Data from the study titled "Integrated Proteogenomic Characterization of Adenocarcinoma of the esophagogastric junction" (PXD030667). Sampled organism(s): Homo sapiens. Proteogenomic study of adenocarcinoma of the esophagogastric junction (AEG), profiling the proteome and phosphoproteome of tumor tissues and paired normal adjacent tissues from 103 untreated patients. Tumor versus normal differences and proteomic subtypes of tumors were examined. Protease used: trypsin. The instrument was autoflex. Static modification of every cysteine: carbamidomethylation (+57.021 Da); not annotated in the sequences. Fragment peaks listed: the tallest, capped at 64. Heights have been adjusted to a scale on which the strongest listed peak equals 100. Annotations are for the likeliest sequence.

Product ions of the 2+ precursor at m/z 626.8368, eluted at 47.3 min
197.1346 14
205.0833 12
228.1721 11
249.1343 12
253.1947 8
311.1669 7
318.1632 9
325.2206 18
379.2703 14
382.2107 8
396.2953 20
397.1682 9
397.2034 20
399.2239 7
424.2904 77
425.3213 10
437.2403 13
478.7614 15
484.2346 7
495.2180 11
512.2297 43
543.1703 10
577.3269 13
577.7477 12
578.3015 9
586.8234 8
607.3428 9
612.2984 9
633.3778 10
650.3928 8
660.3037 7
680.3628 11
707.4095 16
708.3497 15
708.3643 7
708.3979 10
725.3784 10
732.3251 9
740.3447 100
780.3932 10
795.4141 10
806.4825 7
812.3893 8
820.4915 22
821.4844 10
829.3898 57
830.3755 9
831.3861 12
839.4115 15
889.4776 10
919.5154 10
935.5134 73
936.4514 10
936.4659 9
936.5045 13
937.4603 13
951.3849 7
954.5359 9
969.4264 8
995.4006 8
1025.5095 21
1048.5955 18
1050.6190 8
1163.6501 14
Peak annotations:
mz,ion
424.2904,b4
829.3898,y6
1025.5095,y8
396.2953,a4
325.2206,b3
Possible identities:
1. VKPVVS(ph)QFLR [85%]
2. something else [15%]
PTMs: phosphorylation on S6; Elemental formula: C55H94N15O16P; Calculated monoisotopic mass: 1251.6741 Da; Explained intensity: 19%; Taxon: Homo sapiens; Stretches of unproven order: V1-K2, V5-R10